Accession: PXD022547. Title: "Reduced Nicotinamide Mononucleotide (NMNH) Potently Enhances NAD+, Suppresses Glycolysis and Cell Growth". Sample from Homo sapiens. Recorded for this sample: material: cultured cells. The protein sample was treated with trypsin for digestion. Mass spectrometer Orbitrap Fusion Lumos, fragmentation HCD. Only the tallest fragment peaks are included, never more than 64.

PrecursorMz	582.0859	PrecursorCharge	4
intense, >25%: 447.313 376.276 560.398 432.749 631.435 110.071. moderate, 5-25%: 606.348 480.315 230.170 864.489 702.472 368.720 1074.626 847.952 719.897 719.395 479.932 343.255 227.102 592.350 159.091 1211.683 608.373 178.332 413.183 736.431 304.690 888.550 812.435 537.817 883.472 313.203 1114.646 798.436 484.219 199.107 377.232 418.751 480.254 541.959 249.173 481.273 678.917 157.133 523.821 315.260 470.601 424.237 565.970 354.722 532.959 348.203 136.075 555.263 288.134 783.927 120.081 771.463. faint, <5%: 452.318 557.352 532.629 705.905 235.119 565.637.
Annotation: y1 = 376.276 | y2 = 447.313 | y3 = 560.398 | y4 = 631.435 | y5 = 702.472 | y6 = 888.550 | y8 = 1114.646 | b1 = 343.255 | b2 = 480.315 | b3 = 608.373 | b3++ = 304.690 | b4 = 736.431 | b4++ = 368.720 | b5 = 864.489 | b5++ = 432.749 | b6++ = 481.273 | b7 = 1074.626 | b7++ = 537.817 | b8 = 1211.683 | b8++ = 606.348 | b10++ = 719.395 | b10+++ = 479.932 | b11++ = 812.435 | b11+++ = 541.959 | b12++ = 847.952 | b12+++ = 565.637 | b13++ = 883.472 | b5-NH3++ = 424.237 | a1 = 315.260 | a2 = 452.318 | PE-CO internal = 199.107 | PE internal = 227.102 | HP internal = 235.119 | PLH internal = 348.203 | PEW internal = 413.183 | PEWA internal = 484.219 | imm(H) = 110.071 | imm(W) = 159.091 | tag ion = 230.170 | b12+++ 13C = 565.970 | b10++ 13C = 719.897
Rank 1: [+229.1629]-LHQQQPLHPEWAALAK[+229.1629] - 99%
Formula: C102[13C]8H171N27[15N]2O26 | Theoretical neutral mass: 2324.3159 Da | Cleavages seen: 14 of 15 | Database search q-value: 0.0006 | From protein: Methylmalonyl-CoA mutase, mitochondrial (MMUT, P22033) | Cleavage: one end was not made by the enzyme